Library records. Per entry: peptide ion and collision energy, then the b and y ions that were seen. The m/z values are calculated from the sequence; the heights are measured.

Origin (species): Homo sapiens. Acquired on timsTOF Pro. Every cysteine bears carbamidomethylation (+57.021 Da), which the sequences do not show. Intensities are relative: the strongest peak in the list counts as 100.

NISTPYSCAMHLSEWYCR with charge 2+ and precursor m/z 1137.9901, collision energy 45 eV
498.2129 36.1 = y3
676.3301 13.9 = b6
684.2922 100.0 = y4
813.3348 15.3 = y5
900.3669 88.9 = y6
1013.4509 36.1 = y7
1150.5099 15.3 = y8
1262.5293 70.8 = b11

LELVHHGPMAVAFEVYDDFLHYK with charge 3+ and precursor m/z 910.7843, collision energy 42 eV
243.1339 78.9 = b2
310.1761 47.2 = y2
356.2180 32.3 = b3
393.7165 55.3 = b7^2+
442.2429 70.8 = b8^2+
447.2350 54.6 = y3
507.7631 29.8 = b9^2+
543.2817 44.1 = b10^2+
550.7560 31.7 = y8^2+
560.3191 27.3 = y4
592.3453 42.2 = b5
592.8159 90.7 = b11^2+
600.2902 54.6 = y9^2+
628.3344 100.0 = b12^2+
664.8115 19.3 = y10^2+
701.8687 37.3 = b13^2+
707.3875 34.2 = y5
729.4042 23.6 = b6
738.3457 63.3 = y11^2+
766.3900 85.1 = b14^2+
773.8643 37.3 = y12^2+
786.4257 31.7 = b7
815.9241 34.2 = b15^2+
822.4145 63.3 = y6
897.4558 42.2 = b16^2+
937.4414 59.0 = y7
954.9693 32.9 = b17^2+
1001.4744 13.7 = y17^2+
1012.4827 15.5 = b18^2+
1014.5189 40.4 = b9
1070.0039 31.7 = y18^2+
1085.5560 16.8 = b10
1100.5048 46.6 = y8
1138.5333 27.3 = y19^2+
1142.5590 13.0 = b20^2+
1184.6245 42.8 = b11
1199.5731 39.1 = y9
1211.0885 14.9 = b21^2+
1244.6095 6.8 = y21^2+
1328.6157 41.6 = y10
1475.6842 30.4 = y11
1546.7213 36.0 = y12

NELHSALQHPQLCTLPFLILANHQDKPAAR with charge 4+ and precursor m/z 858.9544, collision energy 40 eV
244.0928 28.7 = b2
357.1768 29.7 = b3
383.1981 72.3 = b7^2+
414.2459 39.6 = y4
461.7463 100.0 = y8^2+
494.2358 45.6 = b4
518.7678 81.2 = y9^2+
542.3409 94.0 = y5
554.2863 31.7 = y10^2+
581.2678 33.7 = b5
610.8284 55.5 = y11^2+
628.3126 84.2 = b11^2+
652.3049 22.8 = b6
657.3679 71.3 = y6
684.8546 66.4 = b12^2+
764.8699 14.9 = b13^2+
765.3890 41.6 = b7
785.4265 51.5 = y7
815.3937 9.9 = b14^2+
845.9730 45.6 = y15^2+
871.9358 46.5 = b15^2+
893.4476 33.7 = b8
993.9963 10.9 = b17^2+
1030.5065 20.8 = b9
1036.5283 9.9 = y9
1050.5385 39.6 = b18^2+
1153.6255 50.5 = y20^2+
1163.6224 24.8 = b20^2+
1199.1410 43.6 = b21^2+
1594.3271 9.9 = b28^2+

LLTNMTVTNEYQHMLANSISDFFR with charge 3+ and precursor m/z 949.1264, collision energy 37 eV
328.2231 29.0 = b3
442.2660 58.8 = b4
469.2558 42.1 = y3
573.3065 47.4 = b5
585.3011 19.3 = y10^2+
671.3148 50.9 = y5
674.3542 100.0 = b6
719.3508 55.3 = y12^2+
773.3719 45.6 = b13^2+
773.4226 46.5 = b7
784.3988 31.6 = y6
864.9117 11.4 = y14^2+
871.4308 40.4 = y7
930.9528 26.3 = b16^2+
985.4738 9.6 = y8
986.4545 36.8 = y16^2+
987.9742 49.1 = b17^2+
1036.9784 52.6 = y17^2+
1056.5109 54.4 = y9
1086.5126 70.2 = y18^2+
1088.0322 23.7 = b19^2+
1131.5483 39.5 = b20^2+
1137.0364 33.3 = y19^2+
1169.5950 26.3 = y10
1189.0618 41.2 = b21^2+
1202.5566 9.6 = y20^2+
1259.5781 9.6 = y21^2+
1262.5959 31.6 = b22^2+
1300.6354 27.2 = y11
1310.1019 62.3 = y22^2+

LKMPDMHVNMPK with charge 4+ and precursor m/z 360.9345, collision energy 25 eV
244.1656 83.7 = y2
373.2268 62.0 = b3
375.2061 71.7 = y3
428.7120 50.0 = y7^2+
489.2490 32.6 = y4
534.7519 35.9 = y9^2+
588.3174 41.3 = y5
600.2722 100.0 = y10^2+
725.3763 10.9 = y6
856.4168 23.9 = y7
971.4437 64.1 = y8

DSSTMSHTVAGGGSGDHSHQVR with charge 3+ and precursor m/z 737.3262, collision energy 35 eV
203.0663 69.4 = b2
313.6721 58.7 = y5^2+
382.2015 43.8 = y6^2+
402.2459 64.5 = y3
439.7150 46.3 = y7^2+
468.2257 47.9 = y8^2+
511.7418 45.5 = y9^2+
522.1865 57.9 = b5
537.7297 43.0 = b11^2+
539.3049 47.9 = y4
540.2525 42.1 = y10^2+
568.7632 86.8 = y11^2+
597.2739 41.3 = y12^2+
626.3369 52.9 = y5
632.7925 42.1 = y13^2+
682.3267 57.9 = y14^2+
724.2913 43.0 = b16^2+
732.8505 100.0 = y15^2+
746.2774 43.0 = b7
763.3958 33.9 = y6
792.8208 21.5 = b17^2+
801.3800 45.5 = y16^2+
836.3368 31.4 = b18^2+
844.8960 47.9 = y17^2+
847.3251 19.0 = b8
878.4227 21.5 = y7
910.4163 46.3 = y18^2+
935.4442 9.1 = y8
946.3935 18.2 = b9
960.9401 48.8 = y19^2+
968.8956 28.9 = b20^2+
1004.4561 35.5 = y20^2+
1017.4306 19.8 = b10
1018.4297 43.0 = b21^2+
1022.4763 18.2 = y9
1074.4520 19.8 = b11
1079.4977 26.4 = y10
1193.5406 21.5 = y12
1264.5778 28.1 = y13
1363.6461 17.4 = y14

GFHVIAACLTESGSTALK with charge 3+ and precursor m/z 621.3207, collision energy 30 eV
260.1969 50.5 = y2
331.2340 78.0 = y3
342.1561 62.6 = b3
428.7104 24.2 = b8^2+
441.2245 34.1 = b4
485.2524 43.9 = b9^2+
519.3137 24.2 = y5
535.7762 61.5 = b10^2+
554.3085 72.5 = b5
576.3351 100.0 = y6
619.3083 48.3 = y12^2+
625.3456 42.8 = b6
654.8268 30.8 = y13^2+
663.3672 63.7 = y7
696.3828 62.6 = b7
792.4098 59.3 = y8
801.8827 37.4 = b16^2+
856.4134 25.3 = b8
893.4575 14.3 = y9
969.4975 47.2 = b9
1006.5415 11.0 = y10

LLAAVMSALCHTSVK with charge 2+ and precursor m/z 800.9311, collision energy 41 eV
227.1754 54.5 = b2
298.2125 63.6 = b3
333.2133 10.0 = y3
369.2496 100.0 = b4
434.2609 84.5 = y4
468.3181 53.6 = b5
571.3198 80.0 = y5
686.3906 33.6 = b7
731.3505 31.8 = y6
757.4277 9.1 = b8
844.4346 9.1 = y7
915.4717 25.5 = y8
1002.5037 35.4 = y9
1030.5424 10.0 = b10
1133.5442 42.7 = y10
1167.6013 10.9 = b11
1232.6125 44.6 = y11
1268.6489 10.0 = b12
1303.6497 19.1 = y12
1374.6868 10.0 = y13